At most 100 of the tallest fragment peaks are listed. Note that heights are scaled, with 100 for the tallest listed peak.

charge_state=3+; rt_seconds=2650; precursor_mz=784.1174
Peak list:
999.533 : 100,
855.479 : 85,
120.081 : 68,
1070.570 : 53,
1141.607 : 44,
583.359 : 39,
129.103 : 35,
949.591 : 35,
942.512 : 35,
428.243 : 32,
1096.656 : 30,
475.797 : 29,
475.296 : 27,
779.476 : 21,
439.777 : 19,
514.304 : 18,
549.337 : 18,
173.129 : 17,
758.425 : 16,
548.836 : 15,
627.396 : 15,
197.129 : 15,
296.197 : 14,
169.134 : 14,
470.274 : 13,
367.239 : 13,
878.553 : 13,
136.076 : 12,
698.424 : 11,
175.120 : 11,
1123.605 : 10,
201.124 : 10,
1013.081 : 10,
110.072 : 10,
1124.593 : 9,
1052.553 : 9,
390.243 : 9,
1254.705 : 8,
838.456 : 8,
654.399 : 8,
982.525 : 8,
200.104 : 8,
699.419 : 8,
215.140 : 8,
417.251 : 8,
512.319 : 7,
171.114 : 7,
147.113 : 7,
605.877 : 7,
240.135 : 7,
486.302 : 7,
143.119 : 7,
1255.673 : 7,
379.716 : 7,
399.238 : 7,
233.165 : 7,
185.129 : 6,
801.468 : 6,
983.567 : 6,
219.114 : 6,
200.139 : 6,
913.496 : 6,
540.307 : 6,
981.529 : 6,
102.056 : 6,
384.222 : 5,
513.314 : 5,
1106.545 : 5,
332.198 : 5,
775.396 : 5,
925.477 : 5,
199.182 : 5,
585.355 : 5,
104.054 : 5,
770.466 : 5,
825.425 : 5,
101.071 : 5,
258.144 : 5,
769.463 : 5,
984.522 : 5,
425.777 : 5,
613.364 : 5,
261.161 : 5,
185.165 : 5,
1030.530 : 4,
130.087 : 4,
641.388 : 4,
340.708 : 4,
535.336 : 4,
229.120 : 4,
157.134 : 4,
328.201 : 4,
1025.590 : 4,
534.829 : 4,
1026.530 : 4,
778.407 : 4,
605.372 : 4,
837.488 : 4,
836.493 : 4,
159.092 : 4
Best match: AKQAAIPVVAFIAAGSPPMILER - firm
PTMs: none | Chemical formula: C108H180N28O28S | Monoisotopic mass: 2349.3243 Da | Share of listed intensity explained: 72% | Bond coverage: 18 of 22 | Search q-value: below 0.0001 | From protein: 5,10-methylenetetrahydromethanopterin reductase (mer, Q6M159) | Residues: 214-236 | Species: Methanococcus maripaludis
Identified fragments:
175.120 y1+
417.251 y3+
758.425 y6+
379.716 y6++
855.479 y7+
428.243 y7++
942.512 y8+
999.533 y9+
1070.570 y10+
1141.607 y11+
200.139 b2+
328.201 b3+
399.238 b4+
470.274 b5+
583.359 b6+
340.708 b7++
779.476 b8+
390.243 b8++
878.553 b9+
439.777 b9++
949.591 b10+
475.296 b10++
1096.656 b11+
548.836 b11++
605.372 b12++
512.319 y4-H2O+
838.456 y7-NH3+
925.477 y8-NH3+
981.529 y9-H2O+
1052.553 y10-H2O+
1123.605 y11-H2O+
332.198 b7-NH3++
836.493 b18-H2O++
143.119 internal VA-CO
157.134 internal AI-CO
169.134 internal PV-CO
171.114 internal VA
185.129 internal AI
197.129 internal PV
200.104 internal QA
219.114 internal AF
233.165 internal FI-CO
261.161 internal FI
296.197 internal PVV
514.304 internal PVVAF
101.071 imm(Q)
102.056 imm(E)
104.054 imm(M)
120.081 imm(F)
475.797 b10++ 13C
549.337 b11++ 13C

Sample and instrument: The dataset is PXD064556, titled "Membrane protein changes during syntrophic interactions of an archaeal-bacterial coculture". Species in the dataset: Nitratidesulfovibrio vulgaris str. Hildenborough and Methanococcus maripaludis S2. Recorded for this sample: treatment: monoculture; material: whole cells; medium: CCMA medium, anaerobic, 37 °C; time: stationary phase. Protease for the digest: trypsin. MS/MS on Orbitrap Exploris 480, fragmentation by HCD.